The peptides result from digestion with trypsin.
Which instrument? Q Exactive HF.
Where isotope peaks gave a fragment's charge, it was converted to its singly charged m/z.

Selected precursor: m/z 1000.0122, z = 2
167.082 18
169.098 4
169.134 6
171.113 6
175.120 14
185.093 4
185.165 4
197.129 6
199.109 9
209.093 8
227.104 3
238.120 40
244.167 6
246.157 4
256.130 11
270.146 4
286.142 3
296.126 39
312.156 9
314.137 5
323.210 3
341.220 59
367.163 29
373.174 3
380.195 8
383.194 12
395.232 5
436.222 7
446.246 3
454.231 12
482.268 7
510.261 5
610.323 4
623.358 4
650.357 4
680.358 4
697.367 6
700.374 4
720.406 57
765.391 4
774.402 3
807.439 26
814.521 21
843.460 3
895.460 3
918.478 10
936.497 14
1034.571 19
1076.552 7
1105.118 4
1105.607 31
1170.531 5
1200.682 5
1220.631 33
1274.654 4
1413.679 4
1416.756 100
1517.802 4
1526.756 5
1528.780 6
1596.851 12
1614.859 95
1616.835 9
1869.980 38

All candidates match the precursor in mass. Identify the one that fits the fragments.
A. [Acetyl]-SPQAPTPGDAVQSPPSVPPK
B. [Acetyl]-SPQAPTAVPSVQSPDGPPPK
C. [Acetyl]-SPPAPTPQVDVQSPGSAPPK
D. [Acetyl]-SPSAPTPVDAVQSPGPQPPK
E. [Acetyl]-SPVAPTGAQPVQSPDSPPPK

D, which is [Acetyl]-SPSAPTPVDAVQSPGPQPPK. Compare the matched b and y ions: 5 for A, 5 for B, 4 for C, 14 for D and 4 for E.

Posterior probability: 0.99
Identified fragments:
- y2 +PK, 244.167
- y3 +P, 341.220
- y6 +GPQ, 623.358
- y7 +P, 720.406
- y8 +S, 807.439
- y10 +VQ, 1034.571
- y11 +A, 1105.607
- y12 +D, 1220.631
- y14 +PV, 1416.756
- y15 +T, 1517.802
- y16 +P, 1614.859
- y19 +PSA, 1869.980
- b2 +[Acetyl]-SP, 227.104
- b3 +S, 314.137
- y3-H2O, 323.210
- y9-NH3, 918.478
- y14-NH3++, 700.374
- y16-H2O, 1596.851
- b2-H2O, 209.093
- b3-H2O, 296.126
- b4-H2O, 367.163
- a2, 199.109
- a3, 286.142
- PS-H2O internal, 167.082
- AP internal, 169.098
- PV-CO internal, 169.134
- AV internal, 171.113
- PS internal, 185.093
- PV internal, 197.129
- PSA-H2O internal, 238.120
- PSA internal, 256.130
- APT internal, 270.146
- PVD internal, 312.156
- PGPQ internal, 380.195
- PVDA internal, 383.194
- PTPV internal, 395.232
- PSAPT internal, 454.231
- PTPVD internal, 510.261
- PVDAVQ internal, 610.323